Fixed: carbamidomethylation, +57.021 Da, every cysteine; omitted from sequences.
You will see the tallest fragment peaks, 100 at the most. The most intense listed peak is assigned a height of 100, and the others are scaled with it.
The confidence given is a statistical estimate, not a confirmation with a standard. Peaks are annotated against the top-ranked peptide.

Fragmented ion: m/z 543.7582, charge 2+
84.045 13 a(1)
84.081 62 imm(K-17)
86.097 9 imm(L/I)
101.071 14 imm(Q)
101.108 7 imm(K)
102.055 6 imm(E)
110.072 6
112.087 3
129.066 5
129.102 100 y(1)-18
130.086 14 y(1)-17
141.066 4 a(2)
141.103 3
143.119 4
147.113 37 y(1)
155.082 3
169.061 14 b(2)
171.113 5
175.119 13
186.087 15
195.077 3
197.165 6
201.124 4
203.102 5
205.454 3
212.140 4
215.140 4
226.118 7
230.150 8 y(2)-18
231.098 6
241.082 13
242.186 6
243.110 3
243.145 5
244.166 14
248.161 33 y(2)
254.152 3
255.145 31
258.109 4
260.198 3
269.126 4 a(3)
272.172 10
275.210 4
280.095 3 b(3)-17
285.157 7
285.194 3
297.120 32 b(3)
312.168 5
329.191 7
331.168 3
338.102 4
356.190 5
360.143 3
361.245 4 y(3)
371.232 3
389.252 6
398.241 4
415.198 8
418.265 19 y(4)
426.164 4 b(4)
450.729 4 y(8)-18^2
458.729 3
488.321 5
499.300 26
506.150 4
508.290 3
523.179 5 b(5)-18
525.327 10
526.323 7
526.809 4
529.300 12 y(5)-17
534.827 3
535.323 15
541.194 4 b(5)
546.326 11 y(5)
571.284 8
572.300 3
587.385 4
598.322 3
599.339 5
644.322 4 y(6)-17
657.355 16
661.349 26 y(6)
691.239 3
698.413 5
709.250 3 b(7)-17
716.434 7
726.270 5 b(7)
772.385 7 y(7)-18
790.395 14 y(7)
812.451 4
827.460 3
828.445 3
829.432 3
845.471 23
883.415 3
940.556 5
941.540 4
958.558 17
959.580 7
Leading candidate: (-18.01)-EGQEDQGLTK (fair, 75%); else anything else (speculative, 25%)

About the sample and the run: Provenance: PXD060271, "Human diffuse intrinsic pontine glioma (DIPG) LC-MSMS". The sample was obtained from Homo sapiens. Cleavage enzyme: trypsin. Spectra from Q Exactive HF, fragmentation method HCD.